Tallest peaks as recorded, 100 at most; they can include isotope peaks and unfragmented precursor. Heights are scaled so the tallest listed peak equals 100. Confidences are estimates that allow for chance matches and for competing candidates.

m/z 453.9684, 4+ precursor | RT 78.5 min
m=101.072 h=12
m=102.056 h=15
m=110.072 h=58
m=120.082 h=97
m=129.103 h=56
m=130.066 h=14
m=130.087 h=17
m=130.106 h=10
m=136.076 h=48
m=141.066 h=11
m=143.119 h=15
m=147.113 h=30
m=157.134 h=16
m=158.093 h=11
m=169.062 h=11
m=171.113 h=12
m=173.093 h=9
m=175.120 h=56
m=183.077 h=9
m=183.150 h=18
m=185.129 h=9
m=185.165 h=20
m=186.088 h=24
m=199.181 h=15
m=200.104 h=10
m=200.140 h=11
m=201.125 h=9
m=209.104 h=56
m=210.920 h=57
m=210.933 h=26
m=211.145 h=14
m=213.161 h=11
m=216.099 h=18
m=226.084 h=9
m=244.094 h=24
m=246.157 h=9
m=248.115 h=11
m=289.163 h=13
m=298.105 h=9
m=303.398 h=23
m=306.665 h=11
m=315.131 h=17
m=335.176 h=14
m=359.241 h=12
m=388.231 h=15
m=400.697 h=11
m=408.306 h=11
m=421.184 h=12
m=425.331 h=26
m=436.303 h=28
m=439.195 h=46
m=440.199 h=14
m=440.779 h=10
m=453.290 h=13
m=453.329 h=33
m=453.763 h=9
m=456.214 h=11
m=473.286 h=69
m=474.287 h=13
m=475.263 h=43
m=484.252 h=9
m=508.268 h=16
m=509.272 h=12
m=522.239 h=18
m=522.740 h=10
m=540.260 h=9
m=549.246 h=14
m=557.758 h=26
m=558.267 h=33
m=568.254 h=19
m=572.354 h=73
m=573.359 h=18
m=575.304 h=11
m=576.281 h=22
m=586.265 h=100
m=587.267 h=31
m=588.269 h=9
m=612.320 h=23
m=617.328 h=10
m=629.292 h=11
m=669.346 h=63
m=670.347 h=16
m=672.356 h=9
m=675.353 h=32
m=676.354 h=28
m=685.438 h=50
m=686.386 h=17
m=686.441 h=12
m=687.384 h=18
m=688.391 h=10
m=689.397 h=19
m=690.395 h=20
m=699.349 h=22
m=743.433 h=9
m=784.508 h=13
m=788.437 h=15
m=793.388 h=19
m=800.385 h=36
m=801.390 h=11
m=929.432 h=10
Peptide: HATEFLANEMGHSVNR 0.99
Molecular formula: C76H117N25O25S | Precursor mass error: +4.0 ppm | Explained intensity: 42% | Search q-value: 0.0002 | Source protein: Glycerol-3-phosphate dehydrogenase (Gpo1, Q7K569) | Stretches of unproven order: H1-A2, T3-E4
What each peak is: [(102.056, "imm(E)"), (110.072, "imm(H)"), (120.082, "imm(F)"), (158.093, "y1-NH3"), (175.120, "y1"), (209.104, "b2"), (289.163, "y2"), (306.665, "y5++"), (315.131, "int(ANE)"), (335.176, "y6++"), (388.231, "y3"), (400.697, "y7++"), (421.184, "b4-H2O"), (439.195, "b4"), (440.199, "b4 iso1"), (456.214, "y8-H2O++"), (475.263, "y4"), (522.239, "y9++"), (522.740, "y9++ iso1"), (549.246, "y10-NH3++"), (557.758, "y10++"), (558.267, "a5"), (568.254, "b5-H2O"), (586.265, "b5"), (587.267, "b5 iso1"), (588.269, "b5 iso2"), (612.320, "y5"), (669.346, "y6"), (670.347, "y6 iso1"), (699.349, "b6"), (800.385, "y7"), (801.390, "y7 iso1"), (929.432, "y8")]

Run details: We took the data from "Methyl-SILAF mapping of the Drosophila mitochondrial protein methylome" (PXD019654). The sample derives from Drosophila melanogaster. The proteins had been digested by trypsin. Fragmentation type: HCD.